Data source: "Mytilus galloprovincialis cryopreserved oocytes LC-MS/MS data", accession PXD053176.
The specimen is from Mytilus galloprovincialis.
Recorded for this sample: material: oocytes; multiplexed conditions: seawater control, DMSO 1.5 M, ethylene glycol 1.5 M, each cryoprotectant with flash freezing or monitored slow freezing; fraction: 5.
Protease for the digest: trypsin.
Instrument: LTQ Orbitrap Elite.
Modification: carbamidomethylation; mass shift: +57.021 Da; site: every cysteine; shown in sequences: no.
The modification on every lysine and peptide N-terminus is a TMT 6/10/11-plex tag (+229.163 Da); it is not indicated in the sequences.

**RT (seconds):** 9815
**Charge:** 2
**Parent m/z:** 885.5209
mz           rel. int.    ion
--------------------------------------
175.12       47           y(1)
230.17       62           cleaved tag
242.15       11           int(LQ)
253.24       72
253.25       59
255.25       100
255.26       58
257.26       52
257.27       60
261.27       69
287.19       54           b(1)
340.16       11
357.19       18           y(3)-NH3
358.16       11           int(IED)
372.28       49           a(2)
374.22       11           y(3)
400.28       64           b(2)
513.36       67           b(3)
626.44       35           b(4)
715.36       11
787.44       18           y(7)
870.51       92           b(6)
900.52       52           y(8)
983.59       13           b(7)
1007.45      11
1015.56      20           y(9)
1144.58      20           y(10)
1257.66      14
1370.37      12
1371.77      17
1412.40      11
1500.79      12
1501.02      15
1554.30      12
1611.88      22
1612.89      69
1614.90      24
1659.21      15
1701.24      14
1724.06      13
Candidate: GLLIEDITALQQAR
Confidence: confident
Other possibilities: none found
Formula: C75[13C]4H137N20[15N]O24
Calculated mass: 1769.0250 Da
Precursor mass error: +1.3 ppm
Backbone bonds with an ion: 9 of 13
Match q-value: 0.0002
Observed mass: 1769.027 Da
Order not shown by the fragments: T8-Q11, Q12-A13